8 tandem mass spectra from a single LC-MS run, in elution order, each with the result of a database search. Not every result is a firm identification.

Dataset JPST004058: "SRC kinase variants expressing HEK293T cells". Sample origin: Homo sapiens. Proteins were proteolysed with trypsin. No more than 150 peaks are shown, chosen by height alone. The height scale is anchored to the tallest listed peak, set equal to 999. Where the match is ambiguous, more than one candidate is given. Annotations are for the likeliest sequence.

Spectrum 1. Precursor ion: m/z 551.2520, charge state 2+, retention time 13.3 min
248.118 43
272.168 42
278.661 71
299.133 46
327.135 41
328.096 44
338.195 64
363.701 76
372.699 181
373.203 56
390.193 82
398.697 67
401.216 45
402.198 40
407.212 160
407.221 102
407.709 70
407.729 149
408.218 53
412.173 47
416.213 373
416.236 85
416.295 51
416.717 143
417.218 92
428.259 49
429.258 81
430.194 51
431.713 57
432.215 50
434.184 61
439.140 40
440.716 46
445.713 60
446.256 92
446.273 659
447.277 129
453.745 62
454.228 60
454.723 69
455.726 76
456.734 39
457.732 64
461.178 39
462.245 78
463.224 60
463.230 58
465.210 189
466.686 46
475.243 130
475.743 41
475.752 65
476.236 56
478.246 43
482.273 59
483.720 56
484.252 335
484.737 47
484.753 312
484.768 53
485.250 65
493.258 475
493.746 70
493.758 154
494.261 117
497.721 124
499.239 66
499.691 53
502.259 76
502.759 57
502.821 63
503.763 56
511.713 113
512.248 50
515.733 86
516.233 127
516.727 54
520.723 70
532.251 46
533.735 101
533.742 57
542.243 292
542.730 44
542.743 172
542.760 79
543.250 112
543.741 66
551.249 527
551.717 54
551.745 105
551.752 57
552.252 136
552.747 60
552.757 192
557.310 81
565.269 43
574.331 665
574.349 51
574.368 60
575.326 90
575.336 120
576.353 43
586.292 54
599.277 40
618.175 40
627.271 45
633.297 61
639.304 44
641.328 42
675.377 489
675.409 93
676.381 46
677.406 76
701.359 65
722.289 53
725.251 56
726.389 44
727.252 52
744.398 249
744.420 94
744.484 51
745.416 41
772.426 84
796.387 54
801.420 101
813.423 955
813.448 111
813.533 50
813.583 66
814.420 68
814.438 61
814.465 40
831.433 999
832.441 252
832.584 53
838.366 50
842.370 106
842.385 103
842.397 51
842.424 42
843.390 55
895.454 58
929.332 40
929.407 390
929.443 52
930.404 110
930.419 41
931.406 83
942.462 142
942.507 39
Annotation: 278.661 y(5)-H2O^2, 338.195 y(6)^2, 372.699 y(7)-H3PO4^2, 373.203 y(7)-H3PO4^2 13C, 416.213 y(8)-H3PO4^2, 416.717 y(8)-H3PO4^2 13C, 417.218 y(8)-H3PO4^2 13C2, 428.259 y(4)-H2O, 430.194 b(5)-H3PO4, 446.273 y(4), 447.277 y(4) 13C, 465.210 y(8)^2, 502.259 prec-H3PO4^2, 502.759 prec-H3PO4^2 13C, 515.733 y(9)^2, 542.243 prec-H2O^2, 542.730 prec-NH3^2, 542.743 prec-H2O^2 13C, 543.250 prec-H2O^2 13C2, 551.249 prec^2, 551.752 prec^2 13C, 557.310 y(5)-NH3, 574.331 y(5), 675.377 y(6), 676.381 y(6) 13C, 725.251 b(7)-H2O, 744.398 y(7)-H3PO4, 831.433 y(8)-H3PO4, 832.441 y(8)-H3PO4 13C, 842.370 y(7), 929.407 y(8), 930.404 y(8) 13C, 930.419 y(8) 13C, 931.406 y(8) 13C2
Top candidate: ATSS[Phospho]TQSLAR [98%]
Precursor error: +2.8 ppm; Bonds covered: 6 of 9; Protein: Nuclear mitotic apparatus protein 1 (NUMA1, Q14980); Taxon: Homo sapiens; Residues whose order the peaks leave open: S7-R10

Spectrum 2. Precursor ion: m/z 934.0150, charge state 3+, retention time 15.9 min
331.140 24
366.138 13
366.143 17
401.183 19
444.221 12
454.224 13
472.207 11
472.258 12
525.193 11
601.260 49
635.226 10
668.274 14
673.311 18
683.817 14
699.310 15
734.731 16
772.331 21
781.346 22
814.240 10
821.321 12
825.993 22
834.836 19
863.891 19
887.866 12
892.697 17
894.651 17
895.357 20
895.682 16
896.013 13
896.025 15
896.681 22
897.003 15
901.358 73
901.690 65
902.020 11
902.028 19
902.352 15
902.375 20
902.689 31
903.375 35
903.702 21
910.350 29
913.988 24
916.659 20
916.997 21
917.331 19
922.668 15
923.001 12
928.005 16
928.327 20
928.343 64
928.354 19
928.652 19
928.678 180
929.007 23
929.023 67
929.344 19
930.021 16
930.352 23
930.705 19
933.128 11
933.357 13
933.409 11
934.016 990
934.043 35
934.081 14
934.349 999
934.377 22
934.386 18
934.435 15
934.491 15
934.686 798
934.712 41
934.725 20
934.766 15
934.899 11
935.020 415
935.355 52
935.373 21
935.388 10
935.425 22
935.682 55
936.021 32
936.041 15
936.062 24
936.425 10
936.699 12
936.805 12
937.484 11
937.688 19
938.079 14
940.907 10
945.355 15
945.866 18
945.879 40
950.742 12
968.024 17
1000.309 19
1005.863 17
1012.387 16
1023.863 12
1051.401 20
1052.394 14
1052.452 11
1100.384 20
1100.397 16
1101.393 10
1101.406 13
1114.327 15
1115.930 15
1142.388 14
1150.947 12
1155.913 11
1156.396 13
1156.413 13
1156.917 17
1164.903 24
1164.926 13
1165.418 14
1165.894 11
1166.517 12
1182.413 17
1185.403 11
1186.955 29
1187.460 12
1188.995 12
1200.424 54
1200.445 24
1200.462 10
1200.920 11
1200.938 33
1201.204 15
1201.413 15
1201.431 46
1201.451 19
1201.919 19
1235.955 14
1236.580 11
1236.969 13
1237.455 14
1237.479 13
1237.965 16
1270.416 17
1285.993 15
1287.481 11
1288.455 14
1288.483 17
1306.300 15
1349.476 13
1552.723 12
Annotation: 401.183 b(4), 444.221 a(5), 472.207 b(5), 601.260 b(6), 673.311 y(14)-H3PO4^2, 781.346 y(16)-H3PO4^2, 821.321 y(16)-H2O^2, 901.358 prec-H3PO4^3, 901.690 prec-H3PO4^3 13C, 902.020 prec-H3PO4^3 13C2, 902.028 prec-H3PO4^3 13C2, 902.352 prec-H3PO4^3 13C3, 928.005 prec-H2O^3, 928.343 prec-NH3^3, 928.354 b(9)-H3PO4, 928.678 prec-NH3^3 13C, 929.007 prec-NH3^3 13C2, 929.344 prec-NH3^3 13C3, 945.355 y(18)^2, 945.866 y(18)^2 13C, 1051.401 y(20)-H3PO4^2, 1100.384 y(20)^2, 1115.930 y(21)-H3PO4^2, 1155.913 y(21)-H2O^2, 1156.396 y(21)-NH3^2, 1156.413 y(21)-H2O^2 13C, 1156.917 y(21)-H2O^2 13C2, 1164.903 y(21)^2, 1186.955 y(23)-H3PO4^2, 1187.460 y(23)-H3PO4^2 13C, 1200.424 y(22)^2, 1200.920 y(22)^2 13C, 1201.413 y(22)^2 13C2, 1201.919 y(22)^2 13C3, 1235.955 y(23)^2, 1237.455 y(24)-H3PO4^2, 1237.965 y(24)-H3PO4^2 13C, 1270.416 b(11)
Top candidate: NNTAAET[Phospho]EDDESDGEDRGGGTS[Phospho]GSLR [30%]; or NNTAAET[Phospho]EDDESDGEDRGGGTSGS[Phospho]LR [20%]; or NNTAAET[Phospho]EDDESDGEDRGGGT[Phospho]SGSLR [15%]; or NNTAAET[Phospho]EDDES[Phospho]DGEDRGGGTSGSLR [10%]

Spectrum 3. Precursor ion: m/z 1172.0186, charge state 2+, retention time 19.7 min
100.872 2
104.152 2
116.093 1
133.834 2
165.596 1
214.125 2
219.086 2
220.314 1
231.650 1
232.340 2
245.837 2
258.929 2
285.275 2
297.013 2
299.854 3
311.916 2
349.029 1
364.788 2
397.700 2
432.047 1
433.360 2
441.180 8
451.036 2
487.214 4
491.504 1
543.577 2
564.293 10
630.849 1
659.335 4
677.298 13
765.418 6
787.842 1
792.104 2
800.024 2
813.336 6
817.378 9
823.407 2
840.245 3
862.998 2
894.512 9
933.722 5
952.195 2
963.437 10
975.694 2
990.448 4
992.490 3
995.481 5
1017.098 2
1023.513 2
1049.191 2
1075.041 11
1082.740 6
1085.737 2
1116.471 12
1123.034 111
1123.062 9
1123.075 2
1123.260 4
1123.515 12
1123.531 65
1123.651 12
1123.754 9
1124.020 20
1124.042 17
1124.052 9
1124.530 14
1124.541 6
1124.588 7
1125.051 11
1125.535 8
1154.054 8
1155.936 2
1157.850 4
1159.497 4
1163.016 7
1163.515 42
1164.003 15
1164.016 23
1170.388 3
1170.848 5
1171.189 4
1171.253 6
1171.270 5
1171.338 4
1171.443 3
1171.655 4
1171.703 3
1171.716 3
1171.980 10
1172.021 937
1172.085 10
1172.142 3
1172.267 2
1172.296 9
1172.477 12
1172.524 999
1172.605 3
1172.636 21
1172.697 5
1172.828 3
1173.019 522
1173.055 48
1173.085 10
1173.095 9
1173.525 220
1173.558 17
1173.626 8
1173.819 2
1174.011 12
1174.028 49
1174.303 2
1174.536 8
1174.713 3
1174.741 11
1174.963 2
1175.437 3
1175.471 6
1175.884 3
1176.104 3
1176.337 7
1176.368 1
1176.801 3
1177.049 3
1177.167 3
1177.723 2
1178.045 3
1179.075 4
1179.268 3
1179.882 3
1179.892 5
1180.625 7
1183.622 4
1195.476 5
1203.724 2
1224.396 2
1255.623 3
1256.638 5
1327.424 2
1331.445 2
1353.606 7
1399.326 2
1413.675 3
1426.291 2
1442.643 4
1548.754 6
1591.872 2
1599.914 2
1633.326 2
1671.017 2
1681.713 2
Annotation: 441.180 y(3), 487.214 int PQSSS, 677.298 y(11)^2, 894.512 y(8)-H3PO4, 990.448 b(10), 992.490 y(8), 1123.034 prec-H3PO4^2, 1159.497 y(9), 1163.016 prec-H2O^2, 1163.515 prec-NH3^2, 1164.016 prec-NH3^2 13C, 1172.021 prec^2, 1255.623 y(11)-H3PO4, 1353.606 y(11)
Top candidate: LPQSSSSESSPPS[Phospho]PQPTKVS[Phospho]R [45%]; or LPQSSSSESSPPS[Phospho]PQPT[Phospho]KVSR [15%]

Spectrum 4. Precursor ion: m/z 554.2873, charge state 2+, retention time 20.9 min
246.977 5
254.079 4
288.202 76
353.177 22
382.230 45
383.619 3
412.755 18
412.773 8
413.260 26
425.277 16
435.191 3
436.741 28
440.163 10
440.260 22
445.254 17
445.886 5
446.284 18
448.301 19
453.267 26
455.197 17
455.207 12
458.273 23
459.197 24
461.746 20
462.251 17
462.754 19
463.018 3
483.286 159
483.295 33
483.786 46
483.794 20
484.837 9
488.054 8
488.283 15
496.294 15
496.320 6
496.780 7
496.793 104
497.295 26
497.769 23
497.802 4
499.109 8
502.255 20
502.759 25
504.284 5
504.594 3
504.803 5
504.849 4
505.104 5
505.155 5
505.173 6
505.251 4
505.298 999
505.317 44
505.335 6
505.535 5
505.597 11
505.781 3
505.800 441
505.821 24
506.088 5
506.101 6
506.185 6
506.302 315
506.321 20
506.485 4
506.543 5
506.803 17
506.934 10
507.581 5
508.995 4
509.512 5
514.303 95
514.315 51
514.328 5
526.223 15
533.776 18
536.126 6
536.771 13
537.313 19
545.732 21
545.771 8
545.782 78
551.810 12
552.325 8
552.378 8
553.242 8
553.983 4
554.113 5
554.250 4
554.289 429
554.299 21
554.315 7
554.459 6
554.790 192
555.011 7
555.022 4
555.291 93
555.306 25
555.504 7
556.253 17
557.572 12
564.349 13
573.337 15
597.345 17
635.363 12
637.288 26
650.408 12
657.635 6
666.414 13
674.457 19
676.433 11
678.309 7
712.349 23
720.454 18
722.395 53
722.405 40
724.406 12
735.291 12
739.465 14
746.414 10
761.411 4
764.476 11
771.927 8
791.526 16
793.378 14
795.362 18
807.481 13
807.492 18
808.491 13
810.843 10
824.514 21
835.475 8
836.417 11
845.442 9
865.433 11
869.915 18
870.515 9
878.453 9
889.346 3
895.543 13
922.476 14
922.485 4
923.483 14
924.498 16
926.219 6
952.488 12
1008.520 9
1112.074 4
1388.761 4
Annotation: 288.202 y(2), 412.755 y(7)-H3PO4^2, 455.197 y(3), 458.273 y(4)-H3PO4, 461.746 y(7)^2, 462.251 y(7)^2 13C, 462.754 y(7)^2 13C2, 505.298 prec-H3PO4^2, 545.782 prec-NH3^2, 552.325 b(5), 554.289 prec^2, 556.253 y(4), 635.363 b(6)-H2O, 712.349 y(5), 722.395 b(7)-H3PO4, 824.514 y(7)-H3PO4, 835.475 b(8)-H3PO4, 895.543 y(8)-H3PO4, 922.476 y(7), 923.483 y(7) 13C
Top candidate: NAPLRTS[Phospho]IR [85%]; or NAPLRT[Phospho]SIR [10%]
Precursor error: +0.3 ppm; Bonds covered: 5 of 8; Protein: Protein TANC1 (TANC1, Q9C0D5); Taxon: Homo sapiens; Residues whose order the peaks leave open: N1-A2, P3-L4, I8-R9

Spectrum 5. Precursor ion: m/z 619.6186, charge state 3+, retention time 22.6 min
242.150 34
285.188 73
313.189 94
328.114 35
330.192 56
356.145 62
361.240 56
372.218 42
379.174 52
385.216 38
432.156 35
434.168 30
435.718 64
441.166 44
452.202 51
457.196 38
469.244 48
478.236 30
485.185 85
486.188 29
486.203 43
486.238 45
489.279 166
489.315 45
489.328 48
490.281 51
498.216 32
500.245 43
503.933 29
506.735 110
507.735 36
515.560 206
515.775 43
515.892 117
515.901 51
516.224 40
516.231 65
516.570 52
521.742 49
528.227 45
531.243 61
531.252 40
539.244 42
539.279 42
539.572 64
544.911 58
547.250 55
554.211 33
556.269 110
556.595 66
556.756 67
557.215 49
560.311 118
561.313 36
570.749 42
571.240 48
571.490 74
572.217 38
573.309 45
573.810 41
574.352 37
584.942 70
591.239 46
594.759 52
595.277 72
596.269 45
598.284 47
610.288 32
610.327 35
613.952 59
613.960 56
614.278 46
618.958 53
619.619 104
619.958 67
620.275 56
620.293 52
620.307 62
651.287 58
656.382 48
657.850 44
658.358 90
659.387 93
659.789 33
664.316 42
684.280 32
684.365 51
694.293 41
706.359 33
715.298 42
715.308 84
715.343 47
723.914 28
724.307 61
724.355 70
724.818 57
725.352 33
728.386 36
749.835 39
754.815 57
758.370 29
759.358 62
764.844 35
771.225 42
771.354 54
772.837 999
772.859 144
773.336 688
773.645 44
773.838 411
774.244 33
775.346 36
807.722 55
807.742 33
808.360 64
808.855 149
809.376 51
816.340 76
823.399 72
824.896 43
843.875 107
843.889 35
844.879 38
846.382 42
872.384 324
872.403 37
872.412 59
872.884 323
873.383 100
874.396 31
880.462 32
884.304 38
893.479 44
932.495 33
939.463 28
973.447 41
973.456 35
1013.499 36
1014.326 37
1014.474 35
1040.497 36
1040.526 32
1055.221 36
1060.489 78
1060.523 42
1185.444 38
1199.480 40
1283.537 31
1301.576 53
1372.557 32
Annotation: 242.150 b(3), 313.189 b(4), 330.192 y(6)^2, 356.145 int PEE, 485.185 int PEEE, 486.188 int PEEE 13C, 489.279 y(4), 490.281 y(4) 13C, 521.742 y(9)-H2O^2, 539.279 b(6), 560.311 y(5), 561.313 y(5) 13C, 572.217 int PEEES, 595.277 y(10)^2, 613.952 prec-NH3^3, 619.619 prec^3, 619.958 prec^3 13C, 620.293 prec^3 13C2, 651.287 y(11)-NH3^2, 659.387 y(6), 659.789 y(11)^2, 715.308 y(12)-H2O^2, 724.307 y(12)^2, 772.837 y(13)^2, 773.336 y(13)^2 13C, 773.838 y(13)^2 13C2, 808.360 y(14)^2, 843.875 y(15)^2, 872.384 y(16)^2, 872.884 y(16)^2 13C, 873.383 y(16)^2 13C2, 973.447 y(8), 1060.489 y(9)
Top candidate: LGAAPEEESAY[Phospho]VAGEKR [75%]; or LGAAPEEES[Phospho]AYVAGEKR [25%]
Protein: NSFL1 cofactor p47 (NSFL1C, Q9UNZ2); Taxon: Homo sapiens

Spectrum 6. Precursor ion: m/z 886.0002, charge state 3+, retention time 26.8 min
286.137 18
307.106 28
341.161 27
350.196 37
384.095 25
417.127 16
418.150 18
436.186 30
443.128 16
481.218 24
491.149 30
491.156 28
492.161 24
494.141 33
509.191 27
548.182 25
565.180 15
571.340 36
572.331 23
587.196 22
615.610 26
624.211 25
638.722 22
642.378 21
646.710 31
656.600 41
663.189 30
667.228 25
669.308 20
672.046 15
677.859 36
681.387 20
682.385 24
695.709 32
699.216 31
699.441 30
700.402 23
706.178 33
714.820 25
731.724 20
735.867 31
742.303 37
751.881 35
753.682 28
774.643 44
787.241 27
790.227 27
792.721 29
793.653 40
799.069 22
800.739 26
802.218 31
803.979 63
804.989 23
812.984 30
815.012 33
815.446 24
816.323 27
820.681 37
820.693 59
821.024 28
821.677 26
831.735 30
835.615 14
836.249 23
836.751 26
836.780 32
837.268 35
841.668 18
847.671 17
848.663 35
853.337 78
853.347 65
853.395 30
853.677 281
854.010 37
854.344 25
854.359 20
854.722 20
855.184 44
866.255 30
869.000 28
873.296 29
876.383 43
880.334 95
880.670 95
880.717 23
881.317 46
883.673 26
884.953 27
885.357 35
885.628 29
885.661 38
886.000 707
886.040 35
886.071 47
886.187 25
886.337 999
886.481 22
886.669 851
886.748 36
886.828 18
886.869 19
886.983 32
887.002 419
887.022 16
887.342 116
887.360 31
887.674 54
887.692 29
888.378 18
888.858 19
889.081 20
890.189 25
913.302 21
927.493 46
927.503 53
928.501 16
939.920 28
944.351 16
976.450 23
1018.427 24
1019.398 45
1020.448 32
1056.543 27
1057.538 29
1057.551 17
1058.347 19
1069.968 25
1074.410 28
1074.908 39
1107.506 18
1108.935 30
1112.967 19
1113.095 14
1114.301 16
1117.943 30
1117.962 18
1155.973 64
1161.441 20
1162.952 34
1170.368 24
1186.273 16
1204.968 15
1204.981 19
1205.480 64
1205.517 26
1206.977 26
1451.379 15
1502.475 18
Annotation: 307.106 a(3), 350.196 y(8)^2, 491.156 b(5)-H2O, 548.182 b(6)-H2O, 571.340 y(6), 642.378 y(7), 735.867 y(15)^2, 774.643 y(24)^3, 853.337 prec-H3PO4^3, 880.334 prec-NH3^3, 880.670 prec-NH3^3 13C, 886.000 prec^3, 927.503 y(10), 928.501 y(10) 13C, 1056.543 y(11), 1057.538 y(11) 13C, 1057.551 y(11) 13C, 1074.410 y(22)^2, 1074.908 y(22)^2 13C, 1108.935 y(23)-H2O^2, 1117.943 y(23)^2, 1155.973 y(25)-H3PO4^2, 1161.441 y(24)^2, 1186.273 b(12), 1204.981 y(25)^2, 1502.475 b(16)-H3PO4
Top candidate: C[Carbamidomethyl]SSSSGGGS[Phospho]S[Phospho]GDEDGLELDGAPGGGKR [25%]; or C[Carbamidomethyl]SSSS[Phospho]GGGS[Phospho]SGDEDGLELDGAPGGGKR [20%]; or C[Carbamidomethyl]SSSS[Phospho]GGGSS[Phospho]GDEDGLELDGAPGGGKR [20%]; or C[Carbamidomethyl]SSS[Phospho]SGGGS[Phospho]SGDEDGLELDGAPGGGKR [5%]

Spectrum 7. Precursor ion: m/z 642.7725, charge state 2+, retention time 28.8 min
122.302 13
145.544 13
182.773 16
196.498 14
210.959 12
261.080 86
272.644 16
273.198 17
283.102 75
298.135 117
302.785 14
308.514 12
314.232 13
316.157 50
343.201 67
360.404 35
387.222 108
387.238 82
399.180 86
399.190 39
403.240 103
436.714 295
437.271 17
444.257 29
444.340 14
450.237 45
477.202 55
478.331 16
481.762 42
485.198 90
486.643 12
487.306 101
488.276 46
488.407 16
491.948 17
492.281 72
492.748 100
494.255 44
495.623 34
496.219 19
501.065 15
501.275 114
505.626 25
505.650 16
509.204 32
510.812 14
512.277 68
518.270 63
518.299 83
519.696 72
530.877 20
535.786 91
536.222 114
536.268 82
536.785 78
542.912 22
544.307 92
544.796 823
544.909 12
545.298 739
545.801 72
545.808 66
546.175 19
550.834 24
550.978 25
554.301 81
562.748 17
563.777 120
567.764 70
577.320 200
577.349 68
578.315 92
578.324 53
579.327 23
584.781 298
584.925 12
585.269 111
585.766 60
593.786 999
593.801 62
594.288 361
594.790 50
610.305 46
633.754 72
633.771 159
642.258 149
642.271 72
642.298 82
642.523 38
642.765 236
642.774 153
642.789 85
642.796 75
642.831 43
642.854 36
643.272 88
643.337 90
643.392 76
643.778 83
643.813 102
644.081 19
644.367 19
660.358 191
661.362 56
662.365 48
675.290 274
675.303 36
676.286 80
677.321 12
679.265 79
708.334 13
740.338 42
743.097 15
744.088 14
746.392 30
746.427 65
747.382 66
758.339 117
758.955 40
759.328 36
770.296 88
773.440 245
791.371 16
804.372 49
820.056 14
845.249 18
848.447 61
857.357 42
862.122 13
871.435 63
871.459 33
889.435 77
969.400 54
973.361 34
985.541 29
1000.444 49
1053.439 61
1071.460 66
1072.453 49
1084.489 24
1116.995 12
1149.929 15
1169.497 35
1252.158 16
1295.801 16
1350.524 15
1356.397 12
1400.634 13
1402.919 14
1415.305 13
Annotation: 298.135 b(3)-H2O, 316.157 b(3), 485.198 y(7)^2, 492.748 y(8)-H3PO4^2, 512.277 b(5)-H3PO4, 536.268 y(9)-H3PO4^2, 577.320 y(5)-H3PO4, 578.324 y(5)-H3PO4 13C, 579.327 y(5)-H3PO4 13C2, 585.269 y(9)^2, 585.766 y(9)^2 13C, 593.786 prec-H3PO4^2, 594.288 prec-H3PO4^2 13C, 594.790 prec-H3PO4^2 13C2, 633.771 prec-H2O^2, 642.774 prec^2, 675.303 y(5), 746.392 b(7)-H3PO4, 758.339 y(6)-H3PO4, 871.435 y(7)-H3PO4, 969.400 y(7), 1169.497 y(9)
Top candidate: DSLIT[Phospho]PHVS[Phospho]R [95%]; or DS[Phospho]LITPHVS[Phospho]R [5%]
Precursor error: -0.6 ppm; Bonds covered: 3 of 9; Residues whose order the peaks leave open: S2-L3, I4-T5, P6-R10

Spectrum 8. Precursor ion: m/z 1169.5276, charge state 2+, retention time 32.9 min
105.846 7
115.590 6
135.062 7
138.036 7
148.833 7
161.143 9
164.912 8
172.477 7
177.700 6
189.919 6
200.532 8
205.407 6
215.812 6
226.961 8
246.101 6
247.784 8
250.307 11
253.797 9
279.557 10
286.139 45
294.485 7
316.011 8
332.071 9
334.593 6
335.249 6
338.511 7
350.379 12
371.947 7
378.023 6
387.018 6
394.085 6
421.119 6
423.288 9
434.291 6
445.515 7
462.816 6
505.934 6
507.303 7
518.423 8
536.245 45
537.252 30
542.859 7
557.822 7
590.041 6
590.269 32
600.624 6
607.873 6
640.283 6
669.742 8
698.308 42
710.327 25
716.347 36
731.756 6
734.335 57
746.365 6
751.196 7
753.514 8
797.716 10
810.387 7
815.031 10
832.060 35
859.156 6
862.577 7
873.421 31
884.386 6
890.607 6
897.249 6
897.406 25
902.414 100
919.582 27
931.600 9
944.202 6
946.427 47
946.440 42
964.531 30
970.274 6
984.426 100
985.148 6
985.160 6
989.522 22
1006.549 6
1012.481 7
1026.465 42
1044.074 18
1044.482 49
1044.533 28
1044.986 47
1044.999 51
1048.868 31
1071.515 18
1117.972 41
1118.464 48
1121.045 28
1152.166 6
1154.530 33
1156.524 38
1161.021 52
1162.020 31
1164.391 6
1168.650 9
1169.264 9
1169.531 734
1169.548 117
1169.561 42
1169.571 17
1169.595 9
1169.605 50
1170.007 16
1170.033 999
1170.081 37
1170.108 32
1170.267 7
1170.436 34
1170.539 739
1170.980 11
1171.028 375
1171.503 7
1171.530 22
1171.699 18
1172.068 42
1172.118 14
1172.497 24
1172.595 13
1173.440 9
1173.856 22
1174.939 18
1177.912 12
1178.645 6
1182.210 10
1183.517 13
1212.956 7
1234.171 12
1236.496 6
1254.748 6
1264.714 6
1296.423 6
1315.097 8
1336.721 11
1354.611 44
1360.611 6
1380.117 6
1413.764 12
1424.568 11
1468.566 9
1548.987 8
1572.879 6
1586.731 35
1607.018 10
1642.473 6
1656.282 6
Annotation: 286.139 int SPT, 536.245 b(5), 537.252 b(5) 13C, 734.335 b(7), 897.406 b(8), 984.426 b(9), 1044.482 y(19)^2, 1044.986 y(19)^2 13C, 1156.524 y(10), 1161.021 prec-NH3^2, 1169.531 prec^2, 1354.611 y(12), 1586.731 y(14)-H2O
Top candidate: YSPTSPTYSPTSPVY[Phospho]TPTSPK [70%]; or YSPTSPTYSPTS[Phospho]PVYTPTSPK [10%]